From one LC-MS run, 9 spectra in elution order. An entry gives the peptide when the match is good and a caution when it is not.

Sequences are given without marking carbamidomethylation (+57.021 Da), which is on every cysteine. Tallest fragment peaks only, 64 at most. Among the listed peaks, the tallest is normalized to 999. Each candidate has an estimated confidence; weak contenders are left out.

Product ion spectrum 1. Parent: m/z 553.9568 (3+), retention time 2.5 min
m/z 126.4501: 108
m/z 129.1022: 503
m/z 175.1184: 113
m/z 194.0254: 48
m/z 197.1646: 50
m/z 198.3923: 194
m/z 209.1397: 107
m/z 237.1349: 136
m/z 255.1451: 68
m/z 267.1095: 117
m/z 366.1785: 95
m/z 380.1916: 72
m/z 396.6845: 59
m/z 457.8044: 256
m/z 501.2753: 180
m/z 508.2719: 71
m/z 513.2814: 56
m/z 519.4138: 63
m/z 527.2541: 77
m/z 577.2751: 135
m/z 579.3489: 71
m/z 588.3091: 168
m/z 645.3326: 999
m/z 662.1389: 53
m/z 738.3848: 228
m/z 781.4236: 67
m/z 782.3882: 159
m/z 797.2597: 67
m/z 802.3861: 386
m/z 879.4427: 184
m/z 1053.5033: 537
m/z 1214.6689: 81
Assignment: KLEHVSSPHGSTGAPR (0.90)
Ion assignments: 175.1184 [y1], 209.1397 [int(HV-28)], 237.1349 [int(HV)], 255.1451 [y2-17], 267.1095 [int(EH)], 366.1785 [int(EHV)], 380.1916 [int(LEH)], 501.2753 [y5], 508.2719 [b9^2+], 527.2541 [y11^2+], 588.3091 [y6], 645.3326 [y7], 781.4236 [b7], 782.3882 [y8], 879.4427 [y9], 1053.5033 [y11]

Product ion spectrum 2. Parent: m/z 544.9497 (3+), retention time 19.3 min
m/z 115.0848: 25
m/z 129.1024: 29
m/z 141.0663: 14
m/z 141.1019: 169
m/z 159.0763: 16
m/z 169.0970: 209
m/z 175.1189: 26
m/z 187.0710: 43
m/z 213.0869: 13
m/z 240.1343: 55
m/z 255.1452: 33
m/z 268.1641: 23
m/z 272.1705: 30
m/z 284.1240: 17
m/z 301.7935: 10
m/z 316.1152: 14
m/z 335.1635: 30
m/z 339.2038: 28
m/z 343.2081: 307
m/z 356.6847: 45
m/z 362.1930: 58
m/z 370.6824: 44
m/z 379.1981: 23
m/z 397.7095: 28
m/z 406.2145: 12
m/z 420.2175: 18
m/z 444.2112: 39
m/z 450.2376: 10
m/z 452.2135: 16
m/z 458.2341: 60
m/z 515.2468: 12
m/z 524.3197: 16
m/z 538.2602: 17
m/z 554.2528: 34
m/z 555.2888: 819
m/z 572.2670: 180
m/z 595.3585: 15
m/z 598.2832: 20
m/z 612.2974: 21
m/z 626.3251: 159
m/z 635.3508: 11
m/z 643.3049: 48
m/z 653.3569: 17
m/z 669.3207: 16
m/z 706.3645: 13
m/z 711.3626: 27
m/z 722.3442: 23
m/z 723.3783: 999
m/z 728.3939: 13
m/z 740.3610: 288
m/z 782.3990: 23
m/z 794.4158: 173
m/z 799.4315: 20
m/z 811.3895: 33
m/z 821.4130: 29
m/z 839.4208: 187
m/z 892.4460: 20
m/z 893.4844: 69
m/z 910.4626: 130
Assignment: ADEKQPAVAPAPDAPR (0.99)
Ion assignments: 141.1019 [int(PA-28)], 159.0763 [a2], 169.0970 [int(PA)], 175.1189 [y1], 187.0710 [b2], 213.0869 [int(PD)], 240.1343 [int(APA)], 255.1452 [y2-17], 268.1641 [int(PAV)], 272.1705 [y2], 284.1240 [int(APD)], 316.1152 [b3], 335.1635 [b6^2+], 339.2038 [int(PAVA)], 343.2081 [y3], 362.1930 [y7^2+], 370.6824 [b7^2+], 397.7095 [y8^2+], 420.2175 [b8^2+], 444.2112 [b4], 452.2135 [int(PAPDA)], 458.2341 [y4], 538.2602 [y5-17], 554.2528 [b5-18], 555.2888 [y5], 572.2670 [b5], 626.3251 [y6], 669.3207 [b6], 722.3442 [b7-18], 723.3783 [y7], 740.3610 [b7], 794.4158 [y8], 821.4130 [b8-18], 839.4208 [b8], 892.4460 [b9-18], 893.4844 [y9], 910.4626 [b9]

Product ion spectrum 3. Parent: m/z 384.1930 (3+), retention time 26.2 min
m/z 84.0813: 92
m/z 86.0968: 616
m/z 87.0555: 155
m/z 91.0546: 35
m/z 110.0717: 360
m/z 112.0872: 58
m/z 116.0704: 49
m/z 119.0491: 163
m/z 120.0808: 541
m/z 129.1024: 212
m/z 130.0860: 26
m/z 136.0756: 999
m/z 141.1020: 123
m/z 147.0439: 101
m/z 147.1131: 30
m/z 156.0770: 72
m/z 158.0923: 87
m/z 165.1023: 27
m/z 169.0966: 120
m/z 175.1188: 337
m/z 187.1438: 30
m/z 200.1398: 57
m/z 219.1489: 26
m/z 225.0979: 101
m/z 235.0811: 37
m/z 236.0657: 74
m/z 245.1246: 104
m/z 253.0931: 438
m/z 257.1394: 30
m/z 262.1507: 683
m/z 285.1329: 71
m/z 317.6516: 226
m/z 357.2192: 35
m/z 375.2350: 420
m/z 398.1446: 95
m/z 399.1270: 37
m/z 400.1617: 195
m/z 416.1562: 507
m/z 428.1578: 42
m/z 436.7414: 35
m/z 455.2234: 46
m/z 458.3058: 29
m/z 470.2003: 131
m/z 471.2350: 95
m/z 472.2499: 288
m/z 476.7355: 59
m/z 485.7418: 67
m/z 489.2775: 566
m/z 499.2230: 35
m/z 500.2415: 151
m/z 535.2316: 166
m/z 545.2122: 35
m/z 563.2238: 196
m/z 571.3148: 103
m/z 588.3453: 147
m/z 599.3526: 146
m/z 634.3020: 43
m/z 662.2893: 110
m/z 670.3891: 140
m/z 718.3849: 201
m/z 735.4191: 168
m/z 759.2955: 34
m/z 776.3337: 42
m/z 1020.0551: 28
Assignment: YDHFVNLSR (0.99)
Ion assignments: 86.0968 [imm(L/I)], 87.0555 [imm(N)], 110.0717 [imm(H)], 112.0872 [imm(R-17)], 120.0808 [imm(F)], 136.0756 [imm(Y)], 158.0923 [y1-17], 175.1188 [y1], 225.0979 [int(DH-28)], 245.1246 [y2-17], 253.0931 [int(DH)], 257.1394 [int(HF-28)], 262.1507 [y2], 285.1329 [int(HF)], 375.2350 [y3], 398.1446 [b3-18], 400.1617 [int(DHF)], 416.1562 [b3], 436.7414 [y7^2+], 472.2499 [y4-17], 485.7418 [y8-17^2+], 489.2775 [y4], 535.2316 [a4], 545.2122 [b4-18], 563.2238 [b4], 571.3148 [y5-17], 588.3453 [y5], 634.3020 [a5], 662.2893 [b5], 718.3849 [y6-17], 735.4191 [y6], 776.3337 [b6]

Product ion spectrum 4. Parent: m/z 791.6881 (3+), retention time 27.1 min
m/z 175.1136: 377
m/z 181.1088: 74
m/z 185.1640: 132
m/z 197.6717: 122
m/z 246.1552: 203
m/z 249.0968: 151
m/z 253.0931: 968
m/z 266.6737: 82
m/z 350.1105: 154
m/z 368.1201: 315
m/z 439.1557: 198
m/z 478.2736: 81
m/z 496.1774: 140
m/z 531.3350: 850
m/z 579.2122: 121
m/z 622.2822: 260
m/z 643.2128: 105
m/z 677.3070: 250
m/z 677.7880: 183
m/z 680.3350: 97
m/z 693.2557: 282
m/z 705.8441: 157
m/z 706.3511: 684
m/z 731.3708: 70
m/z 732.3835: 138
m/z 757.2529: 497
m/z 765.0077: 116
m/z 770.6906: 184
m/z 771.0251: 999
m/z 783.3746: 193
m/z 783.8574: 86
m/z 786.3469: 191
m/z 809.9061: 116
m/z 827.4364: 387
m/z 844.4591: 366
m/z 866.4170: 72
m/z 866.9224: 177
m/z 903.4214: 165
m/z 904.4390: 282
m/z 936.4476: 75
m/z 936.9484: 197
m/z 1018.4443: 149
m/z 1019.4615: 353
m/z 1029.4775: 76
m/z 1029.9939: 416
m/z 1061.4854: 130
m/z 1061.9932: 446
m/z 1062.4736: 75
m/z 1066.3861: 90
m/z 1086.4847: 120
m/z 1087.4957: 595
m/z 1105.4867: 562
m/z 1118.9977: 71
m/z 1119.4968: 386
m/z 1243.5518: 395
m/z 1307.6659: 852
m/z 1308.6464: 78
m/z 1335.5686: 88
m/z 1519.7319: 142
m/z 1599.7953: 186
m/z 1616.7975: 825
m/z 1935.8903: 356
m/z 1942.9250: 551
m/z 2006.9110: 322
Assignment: HDDAGM(ox)NPPDTSFQPTDTVRR (0.99)
Ion assignments: 253.0931 [b2], 350.1105 [b3-18], 368.1201 [b3], 439.1557 [b4], 496.1774 [b5], 531.3350 [y4], 579.2122 [b6-64], 643.2128 [b6], 693.2557 [b7-64], 757.2529 [b7], 827.4364 [y7-17], 844.4591 [y7], 1066.3861 [b10], 1307.6659 [y11], 1519.7319 [y13], 1616.7975 [y14]

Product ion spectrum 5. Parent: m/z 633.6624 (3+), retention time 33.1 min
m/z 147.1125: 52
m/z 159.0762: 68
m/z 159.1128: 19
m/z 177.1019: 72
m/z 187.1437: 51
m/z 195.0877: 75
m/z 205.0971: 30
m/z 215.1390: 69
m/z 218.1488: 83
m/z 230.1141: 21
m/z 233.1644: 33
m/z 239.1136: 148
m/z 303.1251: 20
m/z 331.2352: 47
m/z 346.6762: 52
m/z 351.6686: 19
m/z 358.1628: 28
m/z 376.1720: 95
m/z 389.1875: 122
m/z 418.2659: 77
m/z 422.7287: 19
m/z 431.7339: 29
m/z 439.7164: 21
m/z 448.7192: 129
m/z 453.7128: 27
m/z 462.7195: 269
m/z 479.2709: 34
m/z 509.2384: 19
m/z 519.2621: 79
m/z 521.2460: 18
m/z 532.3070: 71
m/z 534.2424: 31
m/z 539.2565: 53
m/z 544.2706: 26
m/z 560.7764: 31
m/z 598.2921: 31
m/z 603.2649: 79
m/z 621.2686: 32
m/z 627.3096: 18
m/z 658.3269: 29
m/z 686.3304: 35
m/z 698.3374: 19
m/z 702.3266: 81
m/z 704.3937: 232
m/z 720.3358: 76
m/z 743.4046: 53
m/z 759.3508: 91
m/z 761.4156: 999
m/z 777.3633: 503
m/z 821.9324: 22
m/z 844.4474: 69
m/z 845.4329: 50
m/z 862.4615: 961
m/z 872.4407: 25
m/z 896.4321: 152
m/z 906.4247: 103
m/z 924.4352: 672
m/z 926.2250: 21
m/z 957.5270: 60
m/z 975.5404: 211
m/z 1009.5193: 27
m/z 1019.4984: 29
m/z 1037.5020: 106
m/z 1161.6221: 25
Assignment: THHGTSVGFLTGATNSLAK (0.99)
Ion assignments: 147.1125 [y1], 159.0762 [int(GT)], 177.1019 [int(GF-28)], 187.1437 [int(LT-28)], 195.0877 [int(HG)], 205.0971 [int(GF)], 215.1390 [int(LT)], 218.1488 [y2], 230.1141 [int(TGA)], 239.1136 [b2], 331.2352 [y3], 351.6686 [b7-18^2+], 358.1628 [b3-18], 376.1720 [b3], 389.1875 [b8^2+], 418.2659 [y4], 422.7287 [y9-18^2+], 431.7339 [y9^2+], 453.7128 [b9-18^2+], 462.7195 [b9^2+], 479.2709 [y10-18^2+], 519.2621 [b10^2+], 532.3070 [y5], 534.2424 [b5], 560.7764 [b11-18^2+], 598.2921 [b12^2+], 603.2649 [b6-18], 621.2686 [b6], 702.3266 [b7-18], 704.3937 [y7], 720.3358 [b7], 743.4046 [y8-18], 759.3508 [b8-18], 761.4156 [y8], 777.3633 [b8], 821.9324 [y17-18^2+], 844.4474 [y9-18], 845.4329 [y9-17], 862.4615 [y9], 896.4321 [a9], 906.4247 [b9-18], 924.4352 [b9], 957.5270 [y10-18], 975.5404 [y10], 1009.5193 [a10], 1019.4984 [b10-18], 1037.5020 [b10], 1161.6221 [y12-18]

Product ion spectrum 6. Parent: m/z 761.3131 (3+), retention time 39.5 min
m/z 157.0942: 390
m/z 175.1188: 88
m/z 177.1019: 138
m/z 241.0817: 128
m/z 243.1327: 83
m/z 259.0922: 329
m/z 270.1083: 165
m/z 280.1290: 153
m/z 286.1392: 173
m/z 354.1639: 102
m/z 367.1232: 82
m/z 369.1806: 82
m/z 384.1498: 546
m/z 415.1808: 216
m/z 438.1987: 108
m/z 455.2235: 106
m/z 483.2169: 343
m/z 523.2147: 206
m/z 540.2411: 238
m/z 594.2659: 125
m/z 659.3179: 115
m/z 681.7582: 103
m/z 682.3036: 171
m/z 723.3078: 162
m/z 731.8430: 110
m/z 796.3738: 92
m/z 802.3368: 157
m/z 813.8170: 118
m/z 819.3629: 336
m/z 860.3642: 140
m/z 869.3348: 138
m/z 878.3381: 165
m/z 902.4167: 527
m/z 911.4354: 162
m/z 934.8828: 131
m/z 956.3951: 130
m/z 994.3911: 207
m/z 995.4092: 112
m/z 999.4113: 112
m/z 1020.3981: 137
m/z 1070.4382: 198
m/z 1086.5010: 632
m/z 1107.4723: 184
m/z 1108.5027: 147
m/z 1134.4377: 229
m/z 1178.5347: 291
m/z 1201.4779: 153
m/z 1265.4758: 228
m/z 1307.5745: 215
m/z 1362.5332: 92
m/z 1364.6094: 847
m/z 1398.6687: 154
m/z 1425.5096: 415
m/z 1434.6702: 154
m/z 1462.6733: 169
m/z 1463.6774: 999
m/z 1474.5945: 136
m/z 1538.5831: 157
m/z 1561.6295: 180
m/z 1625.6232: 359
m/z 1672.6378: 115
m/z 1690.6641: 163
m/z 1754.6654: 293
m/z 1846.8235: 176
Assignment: GVEEIESLCMNCHENGM(ox)TR (0.99)
Ion assignments: 157.0942 [b2], 175.1188 [y1], 286.1392 [b3], 415.1808 [b4], 594.2659 [y5], 723.3078 [y6], 860.3642 [y7], 956.3951 [y8-64], 1020.3981 [y8], 1070.4382 [y9-64], 1134.4377 [y9], 1201.4779 [y10-64], 1265.4758 [y10], 1425.5096 [y11], 1474.5945 [y12-64], 1538.5831 [y12], 1561.6295 [y13-64], 1625.6232 [y13], 1690.6641 [y14-64], 1754.6654 [y14]

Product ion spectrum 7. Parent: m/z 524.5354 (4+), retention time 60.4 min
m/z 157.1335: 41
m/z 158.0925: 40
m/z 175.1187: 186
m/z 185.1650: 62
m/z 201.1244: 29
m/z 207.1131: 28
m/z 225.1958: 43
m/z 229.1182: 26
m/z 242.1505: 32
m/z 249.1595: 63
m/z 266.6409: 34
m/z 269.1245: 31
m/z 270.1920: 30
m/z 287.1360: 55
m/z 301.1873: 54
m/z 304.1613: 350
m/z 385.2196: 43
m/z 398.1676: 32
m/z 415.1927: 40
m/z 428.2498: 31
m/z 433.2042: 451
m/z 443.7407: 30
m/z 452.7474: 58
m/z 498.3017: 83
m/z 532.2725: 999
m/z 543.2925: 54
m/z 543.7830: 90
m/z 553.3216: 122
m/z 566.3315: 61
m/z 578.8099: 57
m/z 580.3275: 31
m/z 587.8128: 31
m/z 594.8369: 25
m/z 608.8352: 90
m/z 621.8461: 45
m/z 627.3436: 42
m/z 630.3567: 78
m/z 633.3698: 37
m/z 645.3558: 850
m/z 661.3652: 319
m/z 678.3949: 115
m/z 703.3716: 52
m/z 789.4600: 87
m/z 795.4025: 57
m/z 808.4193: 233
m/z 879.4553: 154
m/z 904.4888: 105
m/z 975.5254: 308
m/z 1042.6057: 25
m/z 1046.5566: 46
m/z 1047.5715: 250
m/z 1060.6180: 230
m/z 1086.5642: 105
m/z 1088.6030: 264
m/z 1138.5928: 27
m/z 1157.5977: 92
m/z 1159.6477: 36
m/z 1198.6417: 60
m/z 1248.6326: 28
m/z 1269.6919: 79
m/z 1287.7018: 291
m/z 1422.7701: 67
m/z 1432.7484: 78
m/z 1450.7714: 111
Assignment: LRDLYKDAIQAYLVEER (0.99)
Ion assignments: 158.0925 [y1-17], 175.1187 [y1], 201.1244 [int(DL-28)], 229.1182 [int(DL)], 242.1505 [int(IQ)], 266.6409 [y4^2+], 270.1920 [b2], 287.1360 [y2-17], 304.1613 [y2], 385.2196 [b3], 415.1927 [y3-18], 428.2498 [int(KDAI)], 433.2042 [y3], 443.7407 [b7-18^2+], 452.7474 [b7^2+], 498.3017 [b4], 532.2725 [y4], 587.8128 [y10-17^2+], 608.8352 [b10^2+], 627.3436 [y5-18], 633.3698 [a5], 645.3558 [y5], 661.3652 [b5], 789.4600 [b6], 808.4193 [y6], 879.4553 [y7], 904.4888 [b7], 975.5254 [b8], 1060.6180 [a9], 1088.6030 [b9], 1269.6919 [b11-18], 1287.7018 [b11], 1422.7701 [a12], 1432.7484 [b12-18], 1450.7714 [b12]

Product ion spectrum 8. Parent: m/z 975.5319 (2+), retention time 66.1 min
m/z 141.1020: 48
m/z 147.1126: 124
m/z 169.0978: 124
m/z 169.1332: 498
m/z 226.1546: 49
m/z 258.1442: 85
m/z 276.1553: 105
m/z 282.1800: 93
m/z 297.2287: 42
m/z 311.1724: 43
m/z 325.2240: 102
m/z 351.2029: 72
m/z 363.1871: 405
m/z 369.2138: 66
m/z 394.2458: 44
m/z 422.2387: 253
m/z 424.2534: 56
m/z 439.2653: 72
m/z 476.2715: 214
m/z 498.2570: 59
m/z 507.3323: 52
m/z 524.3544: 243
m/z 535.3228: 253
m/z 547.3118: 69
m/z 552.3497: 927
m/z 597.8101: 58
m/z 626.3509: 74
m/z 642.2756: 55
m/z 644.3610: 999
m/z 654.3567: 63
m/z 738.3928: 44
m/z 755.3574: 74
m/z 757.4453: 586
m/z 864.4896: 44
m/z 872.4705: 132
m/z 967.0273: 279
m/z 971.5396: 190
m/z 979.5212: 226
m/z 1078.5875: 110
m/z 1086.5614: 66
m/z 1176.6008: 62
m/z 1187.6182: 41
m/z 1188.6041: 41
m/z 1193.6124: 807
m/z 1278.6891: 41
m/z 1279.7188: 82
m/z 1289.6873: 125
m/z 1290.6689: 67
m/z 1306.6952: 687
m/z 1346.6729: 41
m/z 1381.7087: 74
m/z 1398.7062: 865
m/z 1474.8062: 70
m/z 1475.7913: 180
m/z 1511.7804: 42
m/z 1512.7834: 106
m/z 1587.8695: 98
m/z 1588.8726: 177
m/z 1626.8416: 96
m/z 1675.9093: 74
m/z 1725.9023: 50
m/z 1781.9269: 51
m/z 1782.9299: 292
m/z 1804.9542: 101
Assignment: (ac)-SSLKFVTSSLDVIAANAGK (0.45) or SSLKFVTSSLDVIAANAGK(ac) (0.15) or another sequence or form (0.40)
Ion assignments for the first candidate: 147.1126 [y1], 258.1442 [y3-17], 644.3610 [y7], 738.3928 [y15-17^2+], 967.0273 [precursor-17^2+], 971.5396 [y10], 979.5212 [b9], 1278.6891 [a12], 1289.6873 [b12-17], 1306.6952 [b12], 1474.8062 [y15-18], 1475.7913 [y15-17], 1675.9093 [b16]

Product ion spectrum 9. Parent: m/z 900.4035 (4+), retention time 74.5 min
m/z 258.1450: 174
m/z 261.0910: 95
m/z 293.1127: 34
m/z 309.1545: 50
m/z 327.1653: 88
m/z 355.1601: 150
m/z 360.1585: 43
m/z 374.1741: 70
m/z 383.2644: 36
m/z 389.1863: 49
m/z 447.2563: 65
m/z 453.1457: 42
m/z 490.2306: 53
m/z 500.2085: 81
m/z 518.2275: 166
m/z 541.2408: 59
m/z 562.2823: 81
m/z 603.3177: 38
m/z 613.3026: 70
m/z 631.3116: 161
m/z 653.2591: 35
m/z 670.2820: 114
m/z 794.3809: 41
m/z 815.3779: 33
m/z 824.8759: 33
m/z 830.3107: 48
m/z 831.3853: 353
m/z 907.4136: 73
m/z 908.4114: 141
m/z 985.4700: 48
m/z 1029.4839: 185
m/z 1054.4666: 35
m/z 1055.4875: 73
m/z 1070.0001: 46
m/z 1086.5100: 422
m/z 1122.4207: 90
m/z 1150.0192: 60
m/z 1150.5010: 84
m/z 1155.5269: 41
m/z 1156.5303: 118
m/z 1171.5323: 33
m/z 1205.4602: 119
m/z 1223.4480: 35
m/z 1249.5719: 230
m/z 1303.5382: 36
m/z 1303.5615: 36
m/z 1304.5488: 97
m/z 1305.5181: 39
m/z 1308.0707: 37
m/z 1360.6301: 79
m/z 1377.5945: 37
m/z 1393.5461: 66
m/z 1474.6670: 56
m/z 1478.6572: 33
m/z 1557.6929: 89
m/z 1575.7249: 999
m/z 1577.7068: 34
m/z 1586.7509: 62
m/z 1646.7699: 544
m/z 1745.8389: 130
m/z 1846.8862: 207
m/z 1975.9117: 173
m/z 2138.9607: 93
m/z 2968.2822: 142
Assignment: SAVMELPEQWECYETVAPTQYGPTPGDDGKDK (0.99)
Ion assignments: 258.1450 [b3], 261.0910 [int(ME)], 293.1127 [int(YE)], 309.1545 [int(PTQ-18)], 327.1653 [int(PTQ)], 355.1601 [int(PEQ)], 360.1585 [int(VME)], 374.1741 [int(MEL)], 389.1863 [b4], 447.2563 [y4], 453.1457 [int(ECY)], 490.2306 [a5], 518.2275 [b5], 541.2408 [int(PEQW)], 562.2823 [y5], 603.3177 [a6], 613.3026 [b6-18], 631.3116 [b6], 670.2820 [int(PEQWE)], 815.3779 [y16-17^2+], 830.3107 [int(PEQWEC)], 831.3853 [y8], 985.4700 [b9], 1029.4839 [y10], 1070.0001 [y20^2+], 1086.5100 [y11], 1150.0192 [y21^2+], 1171.5323 [b10], 1249.5719 [y12], 1478.6572 [y14], 1575.7249 [y15], 1646.7699 [y16], 1745.8389 [y17], 1846.8862 [y18], 1975.9117 [y19], 2138.9607 [y20], 2968.2822 [y26]

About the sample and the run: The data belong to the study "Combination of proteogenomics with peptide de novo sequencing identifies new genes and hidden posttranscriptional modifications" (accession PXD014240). Sample: Sordaria macrospora. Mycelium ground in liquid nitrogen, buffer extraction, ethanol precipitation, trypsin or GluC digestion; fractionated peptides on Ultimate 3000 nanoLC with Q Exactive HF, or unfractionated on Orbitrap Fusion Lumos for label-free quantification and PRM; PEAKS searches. Recorded for this sample: strain: R19027 (wild type); genotype: wild type; genome: PRJNA391581; material: mycelium; time: 7 days; medium: BMM liquid medium; method: trypsin digestion, pH 8. For digestion, trypsin was used.